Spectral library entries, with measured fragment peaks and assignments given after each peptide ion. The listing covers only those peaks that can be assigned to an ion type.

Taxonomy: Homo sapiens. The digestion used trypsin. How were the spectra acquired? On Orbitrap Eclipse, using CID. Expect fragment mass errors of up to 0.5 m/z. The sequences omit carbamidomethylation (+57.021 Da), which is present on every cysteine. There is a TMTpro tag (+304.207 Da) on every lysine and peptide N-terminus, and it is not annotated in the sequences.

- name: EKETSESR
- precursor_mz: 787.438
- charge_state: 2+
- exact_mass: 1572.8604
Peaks
picco 262.2: 33 "y2"
picco 434.3: 13 "b1"
picco 571.0: 58 "y7++"
picco 579.2: 47 "y5"
picco 656.9: 16 "b6++"
picco 690.3: 10 "y6-H2O"
picco 700.3: 24 "b7++"
picco 778.4: 52 "precursor-H2O++"
picco 995.5: 48 "b3"
picco 996.6: 14 "b3 isotope"
picco 1140.5: 24 "y7"
picco 1183.6: 10 "b5"
picco 1294.7: 14 "b6-H2O"
picco 1312.6: 100 "b6"
picco 1313.7: 16 "b6 isotope"
picco 1399.7: 20 "b7"
picco 1400.8: 16 "b7 isotope"
END
Match confidence: fairly confident